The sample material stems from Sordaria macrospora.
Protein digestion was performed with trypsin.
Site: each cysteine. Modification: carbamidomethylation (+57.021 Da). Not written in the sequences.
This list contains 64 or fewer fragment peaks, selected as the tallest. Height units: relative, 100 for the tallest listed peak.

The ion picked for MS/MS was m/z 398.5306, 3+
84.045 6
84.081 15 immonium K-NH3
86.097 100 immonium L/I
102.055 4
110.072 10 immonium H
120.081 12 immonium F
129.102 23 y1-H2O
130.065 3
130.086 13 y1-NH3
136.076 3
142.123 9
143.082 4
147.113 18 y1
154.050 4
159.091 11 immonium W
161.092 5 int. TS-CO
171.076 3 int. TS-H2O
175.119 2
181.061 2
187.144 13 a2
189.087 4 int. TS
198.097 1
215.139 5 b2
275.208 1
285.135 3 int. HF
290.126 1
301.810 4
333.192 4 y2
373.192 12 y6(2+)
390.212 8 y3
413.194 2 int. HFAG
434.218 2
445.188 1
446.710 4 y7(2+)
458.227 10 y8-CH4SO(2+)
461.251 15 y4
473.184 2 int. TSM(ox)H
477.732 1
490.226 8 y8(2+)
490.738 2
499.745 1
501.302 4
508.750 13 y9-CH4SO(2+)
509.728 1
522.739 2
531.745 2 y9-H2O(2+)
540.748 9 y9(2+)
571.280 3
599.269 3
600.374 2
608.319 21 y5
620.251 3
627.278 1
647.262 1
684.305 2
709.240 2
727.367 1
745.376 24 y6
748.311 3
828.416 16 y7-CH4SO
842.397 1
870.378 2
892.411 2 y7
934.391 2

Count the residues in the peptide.
Residue count: 10.

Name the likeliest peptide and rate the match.
1. ITSM(ox)HFAGWK: secure, 99%

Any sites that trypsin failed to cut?
Zero.

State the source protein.
Ribonucleoside-diphosphate reductase (SMACR_07771, A0A8S8ZNK6), residues 721 to 730.

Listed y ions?
y1, y2, y3, y4, y5, y6, y7, y8 and y9.

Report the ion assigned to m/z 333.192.
The peak at m/z 333.192 is the ion y2, which here means the last 2 residues (WK), charge 1+.